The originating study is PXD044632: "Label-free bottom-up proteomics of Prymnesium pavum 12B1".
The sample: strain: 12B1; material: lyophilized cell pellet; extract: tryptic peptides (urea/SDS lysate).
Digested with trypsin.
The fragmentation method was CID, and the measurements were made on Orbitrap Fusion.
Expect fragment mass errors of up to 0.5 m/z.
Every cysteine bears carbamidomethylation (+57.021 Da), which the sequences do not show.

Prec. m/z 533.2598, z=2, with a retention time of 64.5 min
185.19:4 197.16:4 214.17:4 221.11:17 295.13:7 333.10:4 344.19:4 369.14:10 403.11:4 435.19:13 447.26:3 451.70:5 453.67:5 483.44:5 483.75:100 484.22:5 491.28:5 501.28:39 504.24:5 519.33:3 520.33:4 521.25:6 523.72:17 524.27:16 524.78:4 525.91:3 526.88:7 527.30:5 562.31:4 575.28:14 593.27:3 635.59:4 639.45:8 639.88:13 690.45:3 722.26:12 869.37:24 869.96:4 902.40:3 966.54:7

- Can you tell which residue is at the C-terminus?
  K (lysine).

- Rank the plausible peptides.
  {"VPFM(ox)AGNWK": "secure"}

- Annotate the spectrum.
  y8++ at 483.75, y7 at 869.37, parent-H2O++ at 524.27, y5 at 575.28, y7++ at 435.19, y6 at 722.26, y8 at 966.54, b4 at 491.28, y4 at 504.24, b2 at 197.16, y2 at 333.10, b5 at 562.31, b3 at 344.19, b8-NH3 at 902.40, y3 at 447.26

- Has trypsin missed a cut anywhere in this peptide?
  Count: 0.

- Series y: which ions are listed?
  y2, y3, y4, y5, y6, y7 and y8.

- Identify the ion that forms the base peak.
  The ion y8++ gives the peak at m/z 483.75; it corresponds to the last 8 residues (PFMAGNWK), charge 2+.